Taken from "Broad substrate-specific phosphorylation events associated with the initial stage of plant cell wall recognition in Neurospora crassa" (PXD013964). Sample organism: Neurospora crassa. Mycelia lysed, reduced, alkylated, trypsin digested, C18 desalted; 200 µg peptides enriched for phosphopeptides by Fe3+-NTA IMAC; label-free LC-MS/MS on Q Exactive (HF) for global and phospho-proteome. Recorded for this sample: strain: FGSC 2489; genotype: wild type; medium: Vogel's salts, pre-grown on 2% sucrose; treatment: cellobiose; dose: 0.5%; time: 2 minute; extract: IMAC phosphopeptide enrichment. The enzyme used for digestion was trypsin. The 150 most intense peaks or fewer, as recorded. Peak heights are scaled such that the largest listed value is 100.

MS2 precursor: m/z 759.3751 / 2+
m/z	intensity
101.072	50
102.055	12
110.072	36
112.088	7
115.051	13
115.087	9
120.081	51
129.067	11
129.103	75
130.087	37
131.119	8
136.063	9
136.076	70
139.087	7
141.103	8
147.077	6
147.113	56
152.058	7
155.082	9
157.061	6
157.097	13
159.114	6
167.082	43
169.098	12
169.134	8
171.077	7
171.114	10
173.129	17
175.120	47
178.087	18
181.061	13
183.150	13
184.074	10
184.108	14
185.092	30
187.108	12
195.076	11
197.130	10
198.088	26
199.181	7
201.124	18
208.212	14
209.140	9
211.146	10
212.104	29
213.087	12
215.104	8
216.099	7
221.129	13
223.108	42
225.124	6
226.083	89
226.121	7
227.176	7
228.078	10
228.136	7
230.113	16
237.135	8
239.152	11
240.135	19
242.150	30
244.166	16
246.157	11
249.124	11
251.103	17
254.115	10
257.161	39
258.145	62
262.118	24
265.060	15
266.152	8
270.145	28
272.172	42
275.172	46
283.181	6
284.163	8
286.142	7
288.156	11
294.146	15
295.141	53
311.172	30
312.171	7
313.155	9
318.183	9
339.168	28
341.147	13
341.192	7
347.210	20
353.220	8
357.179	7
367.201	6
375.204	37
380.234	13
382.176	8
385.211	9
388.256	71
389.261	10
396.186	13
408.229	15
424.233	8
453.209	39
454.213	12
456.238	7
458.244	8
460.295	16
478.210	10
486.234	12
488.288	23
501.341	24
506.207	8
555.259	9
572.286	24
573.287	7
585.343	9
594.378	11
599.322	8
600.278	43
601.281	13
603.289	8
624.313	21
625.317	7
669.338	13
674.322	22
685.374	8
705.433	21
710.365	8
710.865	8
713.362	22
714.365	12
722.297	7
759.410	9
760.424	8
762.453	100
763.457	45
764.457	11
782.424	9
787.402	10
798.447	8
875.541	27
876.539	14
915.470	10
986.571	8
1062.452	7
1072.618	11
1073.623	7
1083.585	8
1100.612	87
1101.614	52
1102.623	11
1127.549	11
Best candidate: YSPS(ph)QIGGFILQK [98%]
Chemical formula: C67H105N16O22P | Precursor error: +1.9 ppm | Explained intensity: 35% | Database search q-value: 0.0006 | From protein: Iron-sulfur cluster biogenesis chaperone, mitochondrial (hsp70-5, Q7RVX2) | Residues: 153-165 | Organism: Neurospora crassa | Observed mass: 1516.736 Da | Residues whose order the peaks leave open: Y1-S2, P3-Q5, G8-F9
Assigned peaks: 101.072: imm Q, 120.081: imm F, 129.103: y(1)-H2O, 130.087: y(1)-NH3, 136.076: imm Y, 147.113: y(1), 223.108: a(2), 228.136: IGG internal, 251.103: b(2), 257.161: y(2)-H2O, 258.145: y(2)-NH3, 262.118: GGF internal, 275.172: y(2), 318.183: GFI internal, 353.220: y(6)++, 375.204: IGGF internal, 388.256: y(3), 389.261: y(3) isotope, 501.341: y(4), 585.343: y(11)-H3PO4++, 705.433: y(6), 762.453: y(7), 763.457: y(7) isotope, 764.457: y(7) 2nd isotope, 875.541: y(8), 876.539: y(8) isotope, 986.571: y(9)-NH3, 1072.618: y(10)-H3PO4, 1073.623: y(10)-H3PO4 isotope